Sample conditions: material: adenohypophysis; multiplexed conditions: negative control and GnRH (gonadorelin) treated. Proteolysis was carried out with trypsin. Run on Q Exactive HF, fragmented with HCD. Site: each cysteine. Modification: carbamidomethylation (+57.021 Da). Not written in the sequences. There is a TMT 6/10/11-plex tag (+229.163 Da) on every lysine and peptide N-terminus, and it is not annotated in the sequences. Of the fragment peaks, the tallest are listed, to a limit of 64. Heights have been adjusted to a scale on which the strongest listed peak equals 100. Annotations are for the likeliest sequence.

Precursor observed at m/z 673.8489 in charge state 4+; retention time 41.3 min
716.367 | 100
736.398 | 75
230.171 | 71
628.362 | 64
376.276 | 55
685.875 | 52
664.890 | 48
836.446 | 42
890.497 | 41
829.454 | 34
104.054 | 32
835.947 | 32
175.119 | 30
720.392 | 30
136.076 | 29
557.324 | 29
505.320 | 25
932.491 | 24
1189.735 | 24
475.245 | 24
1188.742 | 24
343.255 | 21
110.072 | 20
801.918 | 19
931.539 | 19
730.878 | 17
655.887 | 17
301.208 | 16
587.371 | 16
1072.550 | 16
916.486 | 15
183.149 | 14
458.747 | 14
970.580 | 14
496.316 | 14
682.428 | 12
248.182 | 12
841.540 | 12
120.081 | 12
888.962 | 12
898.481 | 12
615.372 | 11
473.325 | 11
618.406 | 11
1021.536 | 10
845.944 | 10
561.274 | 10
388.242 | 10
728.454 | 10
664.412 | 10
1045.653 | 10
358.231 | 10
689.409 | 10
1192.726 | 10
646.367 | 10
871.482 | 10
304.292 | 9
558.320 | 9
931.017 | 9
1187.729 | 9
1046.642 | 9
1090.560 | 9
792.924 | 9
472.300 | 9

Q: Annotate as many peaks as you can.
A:
104.054  M immonium
175.119  y1
230.171  tag ion
343.255  b1
472.300  b2
628.362  y12(2+)
664.412  y6-H2O
682.428  y6
685.875  y13(2+)
716.367  b4
736.398  y14(2+)
792.924  y15-H2O(2+)
801.918  y15(2+)
829.454  b5
888.962  y17(2+)
898.481  b6-H2O
916.486  b6
1072.550  b8-H2O
1090.560  b8

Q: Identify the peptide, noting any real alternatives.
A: LEEDISSSMTN(+0.98)STAASRPPVTLR [98%]

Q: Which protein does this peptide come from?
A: Poly(rC) binding protein 2 (Pcbp2, A0A8I6AP00), residues 79 to 101.

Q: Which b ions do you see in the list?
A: b1, b2, b4, b5, b6 and b8.